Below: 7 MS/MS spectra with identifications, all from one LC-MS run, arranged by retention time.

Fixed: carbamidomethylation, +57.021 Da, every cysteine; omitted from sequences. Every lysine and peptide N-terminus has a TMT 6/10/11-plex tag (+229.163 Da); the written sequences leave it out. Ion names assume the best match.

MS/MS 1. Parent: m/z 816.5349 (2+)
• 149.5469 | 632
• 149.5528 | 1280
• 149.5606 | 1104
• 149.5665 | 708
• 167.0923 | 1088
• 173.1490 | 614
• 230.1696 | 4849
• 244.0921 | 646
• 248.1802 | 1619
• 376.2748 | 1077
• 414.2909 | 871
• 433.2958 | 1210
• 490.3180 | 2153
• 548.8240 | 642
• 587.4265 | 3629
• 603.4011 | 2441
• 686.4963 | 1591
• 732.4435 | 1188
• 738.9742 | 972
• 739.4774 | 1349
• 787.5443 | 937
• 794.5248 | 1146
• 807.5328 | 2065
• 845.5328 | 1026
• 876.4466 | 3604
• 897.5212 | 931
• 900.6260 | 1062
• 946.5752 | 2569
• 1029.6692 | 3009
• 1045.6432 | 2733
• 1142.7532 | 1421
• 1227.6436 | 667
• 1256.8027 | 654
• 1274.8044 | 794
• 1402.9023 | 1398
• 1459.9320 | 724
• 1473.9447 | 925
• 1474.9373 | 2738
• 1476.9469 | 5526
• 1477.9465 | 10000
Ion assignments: {"y1 +K": 376.2748, "y2 +G": 433.2958, "y3 +G": 490.3180, "y4 +L": 603.4011, "y5 +E": 732.4435, "y6 +L": 845.5328, "y7 +T": 946.5752, "y8 +V": 1045.6432, "b1 +K": 587.4265, "b2 +V": 686.4963, "b3 +T": 787.5443, "b4 +L": 900.6260, "b5 +E": 1029.6692, "b6 +L": 1142.7532, "b8 +GG": 1256.8027, "precursor-18^2": 807.5328, "whole tag": 230.1696}
Likeliest peptide: KVTLELGGK
Match confidence: confident, 99%
Mass error: -2.3 ppm; Bonds covered: 8 of 8; Taxon: Chaetomium thermophilum

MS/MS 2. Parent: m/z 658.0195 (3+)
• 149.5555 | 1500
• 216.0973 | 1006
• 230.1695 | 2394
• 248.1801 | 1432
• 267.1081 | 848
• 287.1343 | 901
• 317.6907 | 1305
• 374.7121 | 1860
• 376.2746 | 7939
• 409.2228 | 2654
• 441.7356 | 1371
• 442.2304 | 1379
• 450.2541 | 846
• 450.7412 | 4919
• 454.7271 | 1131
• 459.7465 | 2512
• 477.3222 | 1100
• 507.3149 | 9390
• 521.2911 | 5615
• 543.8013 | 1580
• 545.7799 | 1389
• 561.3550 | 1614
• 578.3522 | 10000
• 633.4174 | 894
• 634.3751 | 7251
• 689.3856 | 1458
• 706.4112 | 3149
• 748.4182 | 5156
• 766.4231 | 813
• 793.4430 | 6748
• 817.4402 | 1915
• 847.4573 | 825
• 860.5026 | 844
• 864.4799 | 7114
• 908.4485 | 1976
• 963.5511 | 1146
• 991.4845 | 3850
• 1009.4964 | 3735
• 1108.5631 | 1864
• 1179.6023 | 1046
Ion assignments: {"y1 +K": 376.2746, "y2 +M": 507.3149, "y3 +A": 578.3522, "y4 +Q": 706.4112, "y5 +S": 793.4430, "y6 +A": 864.4799, "y7 +V": 963.5511, "b2 +GY": 450.2541, "b3 +A": 521.2911, "b4 +L": 634.3751, "b5 +N": 748.4182, "b6 +C": 908.4485, "b7 +T": 1009.4964, "b8 +V": 1108.5631, "b9 +A": 1179.6023, "y4-17": 689.3856, "y6-17": 847.4573, "b7-18": 991.4845, "internal-SQ": 216.0973, "internal-ASQ": 287.1343, "whole tag": 230.1695}
Likeliest peptide: GYALNCTVASQAMK
Match confidence: confident, 99%
Mass error: +2.2 ppm; Bonds covered: 12 of 13; Taxon: Chaetomium thermophilum

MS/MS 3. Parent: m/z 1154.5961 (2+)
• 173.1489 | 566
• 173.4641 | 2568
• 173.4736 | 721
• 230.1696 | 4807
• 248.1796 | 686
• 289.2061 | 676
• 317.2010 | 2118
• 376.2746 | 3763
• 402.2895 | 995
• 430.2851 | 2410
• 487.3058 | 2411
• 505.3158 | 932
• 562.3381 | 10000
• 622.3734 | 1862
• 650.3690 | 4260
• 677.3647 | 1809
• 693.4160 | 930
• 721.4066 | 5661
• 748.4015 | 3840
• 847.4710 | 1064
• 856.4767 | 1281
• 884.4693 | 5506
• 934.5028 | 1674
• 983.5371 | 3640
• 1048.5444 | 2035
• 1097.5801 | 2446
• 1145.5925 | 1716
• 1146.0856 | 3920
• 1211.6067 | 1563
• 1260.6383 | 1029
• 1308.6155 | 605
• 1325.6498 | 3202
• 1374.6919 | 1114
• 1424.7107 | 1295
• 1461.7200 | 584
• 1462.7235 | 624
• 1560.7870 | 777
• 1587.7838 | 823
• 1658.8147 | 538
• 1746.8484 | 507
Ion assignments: {"y1 +K": 376.2746, "y2 +E": 505.3158, "y3 +G": 562.3381, "y4 +D": 677.3647, "y5 +A": 748.4015, "y6 +V": 847.4710, "y7 +S": 934.5028, "y8 +N": 1048.5444, "y9 +Y": 1211.6067, "y10 +N": 1325.6498, "y11 +V": 1424.7107, "y12 +Y": 1587.7838, "y13 +A": 1658.8147, "b1 +S": 317.2010, "b2 +L": 430.2851, "b3 +G": 487.3058, "b4 +Y": 650.3690, "b5 +A": 721.4066, "b6 +Y": 884.4693, "b7 +V": 983.5371, "b8 +N": 1097.5801, "b9 +Y": 1260.6383, "b10 +N": 1374.6919, "b11 +S": 1461.7200, "b12 +V": 1560.7870, "b14 +AD": 1746.8484, "y10-17": 1308.6155, "a1": 289.2061, "a2": 402.2895, "a4": 622.3734, "a5": 693.4160, "a6": 856.4767, "precursor-18^2": 1145.5925, "precursor-17^2": 1146.0856, "whole tag": 230.1696, "b11 13C": 1462.7235}
Likeliest peptide: SLGYAYVNYNSVADGEK
Match confidence: confident, 99%
Mass error: -0.5 ppm; Bonds covered: 16 of 16; Taxon: Chaetomium thermophilum

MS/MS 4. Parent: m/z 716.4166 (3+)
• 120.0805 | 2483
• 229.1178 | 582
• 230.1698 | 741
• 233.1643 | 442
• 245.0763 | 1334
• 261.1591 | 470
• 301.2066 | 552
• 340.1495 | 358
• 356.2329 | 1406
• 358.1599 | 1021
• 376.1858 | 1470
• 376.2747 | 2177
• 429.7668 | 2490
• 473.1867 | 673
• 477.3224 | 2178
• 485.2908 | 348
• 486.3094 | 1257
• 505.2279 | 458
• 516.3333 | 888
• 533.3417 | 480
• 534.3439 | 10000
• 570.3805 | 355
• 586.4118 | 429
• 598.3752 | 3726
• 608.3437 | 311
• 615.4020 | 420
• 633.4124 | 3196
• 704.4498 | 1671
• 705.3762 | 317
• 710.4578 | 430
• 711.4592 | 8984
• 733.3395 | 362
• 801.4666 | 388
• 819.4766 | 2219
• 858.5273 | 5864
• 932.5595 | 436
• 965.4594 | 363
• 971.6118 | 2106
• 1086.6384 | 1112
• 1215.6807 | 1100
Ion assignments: {"y1 +K": 376.2747, "y2 +T": 477.3224, "y3 +G": 534.3439, "y4 +V": 633.4124, "y5 +A": 704.4498, "y6 +D": 819.4766, "y7 +L": 932.5595, "b1 +A": 301.2066, "b3 +PS": 485.2908, "b4 +I": 598.3752, "b5 +I": 711.4592, "b6 +F": 858.5273, "b7 +I": 971.6118, "b8 +D": 1086.6384, "b9 +E": 1215.6807, "y3-18": 516.3333, "y4-18": 615.4020, "y6-18": 801.4666, "a4": 570.3805, "internal-ID": 229.1178, "internal-IF-28": 233.1643, "internal-DE": 245.0763, "internal-IF": 261.1591, "internal-IDE-18": 340.1495, "internal-IDE": 358.1599, "internal-FID": 376.1858, "internal-DELD": 473.1867, "internal-FIDE": 505.2279, "imm F": 120.0805, "whole tag": 230.1698}
Likeliest peptide: APSIIFIDELDAVGTK
Match confidence: confident, 99%
Mass error: -0.5 ppm; Bonds covered: 14 of 15; Taxon: Chaetomium thermophilum

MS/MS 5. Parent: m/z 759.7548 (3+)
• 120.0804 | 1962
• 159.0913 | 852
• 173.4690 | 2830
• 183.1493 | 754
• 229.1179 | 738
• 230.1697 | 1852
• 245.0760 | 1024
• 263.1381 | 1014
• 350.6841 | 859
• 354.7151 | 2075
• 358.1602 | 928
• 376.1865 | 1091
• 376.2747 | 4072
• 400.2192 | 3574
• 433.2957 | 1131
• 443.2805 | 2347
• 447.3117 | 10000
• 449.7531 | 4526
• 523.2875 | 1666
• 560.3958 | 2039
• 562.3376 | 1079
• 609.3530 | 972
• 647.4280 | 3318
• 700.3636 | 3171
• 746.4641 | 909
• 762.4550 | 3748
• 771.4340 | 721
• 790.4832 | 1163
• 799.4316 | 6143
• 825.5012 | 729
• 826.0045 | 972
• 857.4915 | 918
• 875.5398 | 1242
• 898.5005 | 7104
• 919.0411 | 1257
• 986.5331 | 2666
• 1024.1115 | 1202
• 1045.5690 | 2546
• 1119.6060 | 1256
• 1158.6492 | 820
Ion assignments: {"y1 +K": 376.2747, "y2 +A": 447.3117, "y3 +I": 560.3958, "y4 +S": 647.4280, "y5 +D": 762.4550, "y6 +L": 875.5398, "y8 +DE": 1119.6060, "b3 +AAA": 443.2805, "b5 +PC": 700.3636, "b6 +V": 799.4316, "b7 +V": 898.5005, "b8 +F": 1045.5690, "b9 +L": 1158.6492, "a6": 771.4340, "internal-LD": 229.1179, "internal-DE": 245.0760, "internal-LDE": 358.1602, "internal-FLD": 376.1865, "imm F": 120.0804, "whole tag": 230.1697}
Likeliest peptide: AAAPCVVFLDELDSIAK
Match confidence: confident, 99%
Mass error: -2.9 ppm; Bonds covered: 12 of 16; Taxon: Chaetomium thermophilum

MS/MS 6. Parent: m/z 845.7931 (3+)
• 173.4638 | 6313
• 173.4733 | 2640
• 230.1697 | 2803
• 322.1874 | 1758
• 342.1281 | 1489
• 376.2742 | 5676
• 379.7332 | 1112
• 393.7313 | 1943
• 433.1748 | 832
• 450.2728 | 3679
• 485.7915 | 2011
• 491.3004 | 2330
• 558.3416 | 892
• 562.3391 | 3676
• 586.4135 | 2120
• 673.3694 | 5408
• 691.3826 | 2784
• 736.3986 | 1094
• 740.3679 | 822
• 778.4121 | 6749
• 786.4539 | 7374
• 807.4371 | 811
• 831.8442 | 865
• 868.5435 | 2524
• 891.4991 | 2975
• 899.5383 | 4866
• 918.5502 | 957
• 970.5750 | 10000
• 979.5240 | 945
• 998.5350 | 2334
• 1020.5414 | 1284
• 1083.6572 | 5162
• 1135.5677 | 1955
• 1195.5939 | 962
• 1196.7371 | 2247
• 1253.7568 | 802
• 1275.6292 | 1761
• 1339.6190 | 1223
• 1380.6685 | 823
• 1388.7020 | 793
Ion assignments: {"y1 +K": 376.2742, "y2 +D": 491.3004, "y3 +A": 562.3391, "y4 +E": 691.3826, "y5 +S": 778.4121, "y6 +L": 891.4991, "y7 +E": 1020.5414, "y8 +D": 1135.5677, "y10 +GM[Oxidation]": 1339.6190, "b3 +SLQ": 558.3416, "b4 +D": 673.3694, "b5 +I": 786.4539, "b6 +I": 899.5383, "b7 +A": 970.5750, "b8 +I": 1083.6572, "b9 +L": 1196.7371, "b10 +G": 1253.7568, "y10-64": 1275.6292, "y11-64": 1388.7020, "internal-LGM[Oxidation]D": 433.1748, "whole tag": 230.1697}
Likeliest peptide: SLQDIIAILGM[Oxidation]DELSEADK
Match confidence: confident, 99%
Mass error: +0.8 ppm; Bonds covered: 16 of 18; Taxon: Chaetomium thermophilum

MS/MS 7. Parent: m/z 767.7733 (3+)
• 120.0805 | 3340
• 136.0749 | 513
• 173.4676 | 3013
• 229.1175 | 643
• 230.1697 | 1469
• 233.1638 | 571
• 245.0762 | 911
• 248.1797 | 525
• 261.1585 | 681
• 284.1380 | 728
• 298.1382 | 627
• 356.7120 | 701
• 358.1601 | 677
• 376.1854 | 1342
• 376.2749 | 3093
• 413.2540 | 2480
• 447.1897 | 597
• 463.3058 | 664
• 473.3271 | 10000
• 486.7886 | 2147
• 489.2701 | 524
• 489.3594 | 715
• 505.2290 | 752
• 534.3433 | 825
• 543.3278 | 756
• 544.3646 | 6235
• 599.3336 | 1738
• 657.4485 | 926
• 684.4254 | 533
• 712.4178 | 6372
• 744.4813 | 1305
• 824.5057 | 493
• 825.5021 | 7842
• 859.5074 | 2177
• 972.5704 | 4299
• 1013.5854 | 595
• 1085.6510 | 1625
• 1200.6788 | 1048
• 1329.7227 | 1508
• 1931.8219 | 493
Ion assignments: {"y1 +K": 376.2749, "y2 +P": 473.3271, "y3 +A": 544.3646, "y4 +I": 657.4485, "y5 +S": 744.4813, "y6 +D": 859.5074, "b4": 599.3336, "b5 +I": 712.4178, "b6 +I": 825.5021, "b7 +F": 972.5704, "b8 +I": 1085.6510, "b9 +D": 1200.6788, "b10 +E": 1329.7227, "a5": 684.4254, "internal-ID": 229.1175, "internal-IF-28": 233.1638, "internal-DE": 245.0762, "internal-IF": 261.1585, "internal-IDE": 358.1601, "internal-FID": 376.1854, "internal-IFID": 489.2701, "internal-FIDE": 505.2290, "imm F": 120.0805, "whole tag": 230.1697}
Likeliest peptide: NSPAIIFIDEIDSIAPK
Match confidence: confident, 99%
Mass error: -2.3 ppm; Bonds covered: 13 of 16; Taxon: Chaetomium thermophilum

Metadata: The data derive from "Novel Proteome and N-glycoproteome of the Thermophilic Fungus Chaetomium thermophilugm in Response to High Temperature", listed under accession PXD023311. Species sampled: Thermochaetoides thermophila. Conditions of this sample: strain: CGMCC 3.17990; material: mycelium; medium: CCM medium; time: 3 days growth; temperature: 30, 50 and 55 °C mixed in one TMT set; fraction: 2. Cleaved with trypsin. Peptides were fragmented with HCD and the spectra were recorded on Q Exactive Plus.